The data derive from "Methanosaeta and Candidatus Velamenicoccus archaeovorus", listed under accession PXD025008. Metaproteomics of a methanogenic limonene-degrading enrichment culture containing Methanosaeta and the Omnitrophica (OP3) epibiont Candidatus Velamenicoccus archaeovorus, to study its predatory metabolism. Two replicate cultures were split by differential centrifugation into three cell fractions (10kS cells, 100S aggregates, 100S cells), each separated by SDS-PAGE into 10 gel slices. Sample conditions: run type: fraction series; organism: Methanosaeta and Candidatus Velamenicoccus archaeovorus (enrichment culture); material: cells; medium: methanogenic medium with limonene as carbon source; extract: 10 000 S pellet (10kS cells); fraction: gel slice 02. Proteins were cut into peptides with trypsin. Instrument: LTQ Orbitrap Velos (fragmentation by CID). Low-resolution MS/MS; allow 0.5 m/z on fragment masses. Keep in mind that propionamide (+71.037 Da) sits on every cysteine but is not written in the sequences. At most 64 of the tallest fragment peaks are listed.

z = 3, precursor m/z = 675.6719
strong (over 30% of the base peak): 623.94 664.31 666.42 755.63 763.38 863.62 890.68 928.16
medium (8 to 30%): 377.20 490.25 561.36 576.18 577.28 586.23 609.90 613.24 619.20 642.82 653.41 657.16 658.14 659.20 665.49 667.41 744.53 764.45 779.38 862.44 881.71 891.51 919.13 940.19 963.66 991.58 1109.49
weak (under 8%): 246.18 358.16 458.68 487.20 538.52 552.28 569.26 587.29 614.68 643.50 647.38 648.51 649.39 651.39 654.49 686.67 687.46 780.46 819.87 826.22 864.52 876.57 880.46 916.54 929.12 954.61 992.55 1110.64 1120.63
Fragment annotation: {"y2": 246.18, "y6": 666.42, "y7": 779.38, "y8": 916.54, "y14++": 755.63, "y15++": 819.87, "y16++": 863.62, "y16+++": 576.18, "y17++": 928.16, "y17+++": 619.20, "y18++": 963.66, "y18+++": 642.82, "b6": 653.41, "b9": 880.46, "b11": 1109.49, "b12++": 623.94, "b15++": 744.53, "b16++": 826.22, "b17++": 890.68, "b18++": 940.19, "y3-NH3": 358.16, "y17-H2O++": 919.13, "b9-H2O": 862.44, "y6 13C": 667.41, "y7 13C": 780.46, "b11 13C": 1110.64}
Potential peptides:
1. VAESEHGGITQHIGAYEVK, near certain
Theoretical neutral mass: 2023.9963 Da
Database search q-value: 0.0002
Neutral mass: 2023.994 Da
Stretches of unproven order: G7-I9, T10-Q11, G14-A15